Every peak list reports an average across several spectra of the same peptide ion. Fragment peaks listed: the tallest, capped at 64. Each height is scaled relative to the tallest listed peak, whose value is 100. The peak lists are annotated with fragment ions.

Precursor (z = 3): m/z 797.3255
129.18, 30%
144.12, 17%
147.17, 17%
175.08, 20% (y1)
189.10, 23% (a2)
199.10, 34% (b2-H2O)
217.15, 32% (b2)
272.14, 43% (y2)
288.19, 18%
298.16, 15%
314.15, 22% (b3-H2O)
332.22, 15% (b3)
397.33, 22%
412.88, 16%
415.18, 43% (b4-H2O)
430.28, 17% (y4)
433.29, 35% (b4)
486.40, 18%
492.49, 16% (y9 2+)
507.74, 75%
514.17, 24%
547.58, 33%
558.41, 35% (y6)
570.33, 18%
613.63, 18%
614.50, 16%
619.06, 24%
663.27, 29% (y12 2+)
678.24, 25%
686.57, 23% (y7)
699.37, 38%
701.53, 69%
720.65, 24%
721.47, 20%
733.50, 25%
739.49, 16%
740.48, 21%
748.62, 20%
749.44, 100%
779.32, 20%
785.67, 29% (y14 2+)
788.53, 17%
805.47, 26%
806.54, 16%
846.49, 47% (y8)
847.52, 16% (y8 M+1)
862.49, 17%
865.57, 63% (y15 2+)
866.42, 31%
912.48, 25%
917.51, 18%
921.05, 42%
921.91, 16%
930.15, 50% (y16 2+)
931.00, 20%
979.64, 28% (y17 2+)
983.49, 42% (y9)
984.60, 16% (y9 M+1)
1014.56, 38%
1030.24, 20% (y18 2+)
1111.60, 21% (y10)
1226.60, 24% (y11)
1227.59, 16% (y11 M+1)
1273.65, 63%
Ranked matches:
#1 DTDTVEC[+57.0215]EDVDQHC[+57.0215]QGASAPR | confident
Mods: carbamidomethylation on C7 and carbamidomethylation on C14 | Elemental formula: C92H144N30O41S2 | Share of listed intensity explained: 42% | Order not shown by the fragments: D1-T2, E8-D9, G16-A17, S18-A19

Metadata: The sample analysed here came from Zea mays. The experiment used HCD for fragmentation. Expect fragment mass errors of up to 0.5 m/z.